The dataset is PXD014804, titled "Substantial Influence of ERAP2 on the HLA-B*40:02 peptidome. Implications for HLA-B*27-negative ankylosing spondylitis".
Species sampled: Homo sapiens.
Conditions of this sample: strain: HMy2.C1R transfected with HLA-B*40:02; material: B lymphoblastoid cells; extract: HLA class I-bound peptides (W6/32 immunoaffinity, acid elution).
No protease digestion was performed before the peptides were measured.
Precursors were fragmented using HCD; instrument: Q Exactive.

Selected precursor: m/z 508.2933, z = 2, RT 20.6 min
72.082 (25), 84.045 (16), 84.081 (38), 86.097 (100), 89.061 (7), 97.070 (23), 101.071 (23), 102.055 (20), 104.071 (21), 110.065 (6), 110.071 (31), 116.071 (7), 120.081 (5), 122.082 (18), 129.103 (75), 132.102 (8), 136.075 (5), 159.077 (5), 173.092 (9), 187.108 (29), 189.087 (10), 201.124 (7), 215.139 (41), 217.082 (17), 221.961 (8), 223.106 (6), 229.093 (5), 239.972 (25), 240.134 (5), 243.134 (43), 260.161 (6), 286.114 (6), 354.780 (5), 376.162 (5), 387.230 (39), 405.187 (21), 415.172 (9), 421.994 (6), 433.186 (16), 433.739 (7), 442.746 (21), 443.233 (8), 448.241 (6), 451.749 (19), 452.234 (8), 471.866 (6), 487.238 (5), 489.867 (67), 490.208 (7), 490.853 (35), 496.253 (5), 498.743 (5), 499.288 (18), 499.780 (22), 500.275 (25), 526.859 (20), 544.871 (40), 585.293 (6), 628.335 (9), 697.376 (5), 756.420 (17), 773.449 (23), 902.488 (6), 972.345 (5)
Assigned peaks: 132.102 y(1), 260.161 y(2), 773.449 y(6), 387.230 y(6)(2+), 902.488 y(7), 451.749 y(7)(2+), 243.134 b(2), 499.288 b(4), 628.335 b(5), 756.420 b(6), 442.746 b(7)(2+), 500.275 y(4)-NH3, 443.233 y(7)-NH3(2+), 433.739 b(7)-H2O(2+), 215.139 a(2), 499.780 prec-NH3(2+), 84.045 E-H2O immonium, 84.081 K-NH3 immonium, 86.097 L/I immonium, 101.071 Q immonium, 102.055 E immonium
Match: LEKQEKQL
Conf.: 0.98
Other possibilities: nothing close
Molecular formula: C44H78N12O15; Share of listed intensity explained: 44%; Backbone bonds with an ion: 6 of 7; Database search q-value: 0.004; Species: Homo sapiens; Precursor neutral mass: 1014.572 Da